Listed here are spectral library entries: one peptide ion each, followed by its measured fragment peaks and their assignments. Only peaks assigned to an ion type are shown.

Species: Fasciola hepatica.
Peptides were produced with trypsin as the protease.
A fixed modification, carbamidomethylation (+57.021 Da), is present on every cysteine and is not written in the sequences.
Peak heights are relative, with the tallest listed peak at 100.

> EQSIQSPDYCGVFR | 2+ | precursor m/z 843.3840
120.080 5 imm. F
216.095 11 int(QS)
240.102 5 b2-18
322.188 9 y2
329.181 7 int(QSI)
345.146 16 b3
440.214 20 b4-18
568.273 11 b5-18
586.282 7 b5
638.303 18 y5
655.313 20 b6-18
673.323 16 b6
801.361 30 y6
916.380 11 y7
1013.443 100 y8
1100.474 83 y9
1211.511 21 y10-17
1228.551 55 y10
1428.633 41 y12
1685.737 38 prec
Confidence in the match: 0.99